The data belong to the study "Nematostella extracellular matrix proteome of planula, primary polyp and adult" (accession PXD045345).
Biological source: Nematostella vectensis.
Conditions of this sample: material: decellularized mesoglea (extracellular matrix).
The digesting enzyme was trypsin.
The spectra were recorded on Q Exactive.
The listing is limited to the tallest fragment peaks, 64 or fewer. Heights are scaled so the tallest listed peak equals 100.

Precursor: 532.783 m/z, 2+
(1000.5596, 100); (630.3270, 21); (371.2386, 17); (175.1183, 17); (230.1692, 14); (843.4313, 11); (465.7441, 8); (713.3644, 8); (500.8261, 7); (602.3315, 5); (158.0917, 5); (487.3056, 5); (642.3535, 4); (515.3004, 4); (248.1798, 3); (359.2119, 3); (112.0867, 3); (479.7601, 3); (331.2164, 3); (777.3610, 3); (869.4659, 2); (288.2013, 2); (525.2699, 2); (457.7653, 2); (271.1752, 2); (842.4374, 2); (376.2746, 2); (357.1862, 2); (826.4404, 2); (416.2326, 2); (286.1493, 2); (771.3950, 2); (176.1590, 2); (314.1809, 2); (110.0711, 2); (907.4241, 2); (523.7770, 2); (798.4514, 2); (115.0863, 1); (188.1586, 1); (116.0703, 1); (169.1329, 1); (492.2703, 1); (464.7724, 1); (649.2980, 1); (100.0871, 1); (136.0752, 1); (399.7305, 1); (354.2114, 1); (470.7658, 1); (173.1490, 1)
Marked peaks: [(630.3270, "b4"), (371.2386, "y3-CH4SO"), (175.1183, "y1"), (230.1692, "intact tag"), (713.3644, "b5-CH4SO"), (602.3315, "a4"), (158.0917, "y1-NH3"), (487.3056, "a3"), (642.3535, "y6-CH4SO"), (515.3004, "b3"), (359.2119, "b1"), (112.0867, "imm(R-NH3)"), (331.2164, "a1"), (777.3610, "b5"), (288.2013, "y2"), (271.1752, "y2-NH3"), (416.2326, "b2"), (523.7770, "precursor-H2O(2+)")]
Likeliest peptide: (+229.16)-EGVDM(+15.99)LR (0.99)
Elemental formula: C41[13C]4H78N11[15N]O15S
Taxon: Nematostella vectensis
Order not shown by the fragments: none